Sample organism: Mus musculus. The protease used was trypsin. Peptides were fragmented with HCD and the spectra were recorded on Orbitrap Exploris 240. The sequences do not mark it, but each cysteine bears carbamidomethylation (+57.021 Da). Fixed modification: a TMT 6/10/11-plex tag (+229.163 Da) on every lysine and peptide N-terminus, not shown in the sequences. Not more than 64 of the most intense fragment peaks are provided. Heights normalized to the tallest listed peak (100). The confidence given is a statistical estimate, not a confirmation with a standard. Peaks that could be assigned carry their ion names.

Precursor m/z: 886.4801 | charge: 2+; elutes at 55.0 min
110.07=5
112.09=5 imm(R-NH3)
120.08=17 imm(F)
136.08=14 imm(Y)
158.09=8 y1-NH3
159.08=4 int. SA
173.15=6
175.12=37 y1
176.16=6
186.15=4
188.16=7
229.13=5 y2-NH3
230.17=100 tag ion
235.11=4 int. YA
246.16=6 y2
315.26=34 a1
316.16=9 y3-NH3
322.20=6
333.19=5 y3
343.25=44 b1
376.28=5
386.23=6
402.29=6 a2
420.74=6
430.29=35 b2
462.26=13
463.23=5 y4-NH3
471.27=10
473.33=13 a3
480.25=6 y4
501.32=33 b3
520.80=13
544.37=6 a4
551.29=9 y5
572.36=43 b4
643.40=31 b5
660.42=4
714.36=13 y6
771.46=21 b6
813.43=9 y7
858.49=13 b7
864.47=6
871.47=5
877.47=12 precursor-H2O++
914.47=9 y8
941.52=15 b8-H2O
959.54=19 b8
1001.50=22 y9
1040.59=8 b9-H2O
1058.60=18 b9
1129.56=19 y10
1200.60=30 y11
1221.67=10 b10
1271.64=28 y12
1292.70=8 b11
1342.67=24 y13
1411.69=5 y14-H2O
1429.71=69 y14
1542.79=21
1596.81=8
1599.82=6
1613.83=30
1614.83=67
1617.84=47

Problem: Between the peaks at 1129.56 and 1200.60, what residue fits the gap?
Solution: The residue mass of alanine (A) is 71.04, which matches the gap of 71.04.

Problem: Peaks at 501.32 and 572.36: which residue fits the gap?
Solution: Peak-to-peak difference 71.04; matches alanine (A), residue mass 71.04.

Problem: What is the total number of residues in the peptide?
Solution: The peptide is 15 residues long.

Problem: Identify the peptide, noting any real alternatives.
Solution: LSAAAQSTVYAFSAR, probability 99%

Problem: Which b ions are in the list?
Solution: b1, b2, b3, b4, b5, b6, b7, b8, b9, b10 and b11.

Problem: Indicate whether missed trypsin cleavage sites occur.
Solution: None.

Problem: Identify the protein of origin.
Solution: Glutathione peroxidase 1 (Gpx1, P11352), residues 6 to 20.

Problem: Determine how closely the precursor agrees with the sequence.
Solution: Calculated m/z: 886.4806; error: -0.6 ppm.